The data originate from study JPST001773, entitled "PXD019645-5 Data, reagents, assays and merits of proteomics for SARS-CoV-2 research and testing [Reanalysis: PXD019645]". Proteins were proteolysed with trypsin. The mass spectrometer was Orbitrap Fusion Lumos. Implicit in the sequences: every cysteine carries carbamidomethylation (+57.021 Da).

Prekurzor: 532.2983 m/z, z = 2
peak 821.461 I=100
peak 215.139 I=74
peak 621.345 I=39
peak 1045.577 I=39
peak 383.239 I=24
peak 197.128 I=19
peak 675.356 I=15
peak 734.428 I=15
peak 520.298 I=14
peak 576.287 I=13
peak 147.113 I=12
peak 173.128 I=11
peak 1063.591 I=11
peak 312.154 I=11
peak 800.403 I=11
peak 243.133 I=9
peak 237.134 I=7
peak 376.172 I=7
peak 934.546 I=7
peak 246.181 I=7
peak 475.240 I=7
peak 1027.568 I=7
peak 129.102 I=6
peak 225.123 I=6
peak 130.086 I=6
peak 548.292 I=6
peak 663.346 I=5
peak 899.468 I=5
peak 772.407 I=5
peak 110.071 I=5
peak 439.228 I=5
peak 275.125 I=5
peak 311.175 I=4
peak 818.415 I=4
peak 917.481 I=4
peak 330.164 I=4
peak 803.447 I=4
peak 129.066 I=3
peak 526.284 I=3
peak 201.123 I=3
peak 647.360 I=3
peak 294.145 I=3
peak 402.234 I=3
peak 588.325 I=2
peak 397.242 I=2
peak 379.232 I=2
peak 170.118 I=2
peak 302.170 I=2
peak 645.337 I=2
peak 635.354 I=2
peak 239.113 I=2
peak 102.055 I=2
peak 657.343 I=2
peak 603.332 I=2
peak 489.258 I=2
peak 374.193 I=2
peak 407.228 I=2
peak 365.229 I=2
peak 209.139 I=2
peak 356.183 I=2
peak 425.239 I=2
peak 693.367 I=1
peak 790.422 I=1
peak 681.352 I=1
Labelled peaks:
821.461,y7
215.139,a2
621.345,y5
383.239,y3
734.428,y6
520.298,y4
147.113,y1
173.128,int(IS-28)
1063.591,prec
312.154,b3-18
800.403,b7-18
243.133,b2
237.134,int(HV)
376.172,int(THH)
934.546,y8
246.181,y2
475.240,int(THHV)
129.102,y1-18
225.123,b2-18
130.086,y1-17
663.346,b6-18
899.468,b8-18
110.071,immonium H
439.228,int(SITH)
275.125,int(HH)
311.175,y5(2+)
818.415,b7
917.481,b8
330.164,b3
803.447,y7-18
526.284,b5-18
201.123,int(IS)
302.170,a3
239.113,int(TH)
102.055,a1
603.332,y5-18
489.258,int(ITHH)
374.193,int(HHV)
365.229,y3-18
209.139,int(HV-28)
425.239,b4-18
790.422,a7
681.352,b6
Peptide call: EISITHHVK
ID confidence: almost certain
Mods: none; Formula: C47H78N14O14; Monoisotopic mass: 1062.5822 Da; Precursor mass error: -0.1 ppm; Matched intensity: 77%; Bond coverage: 8 of 8; Order not fixed by the main ion series: none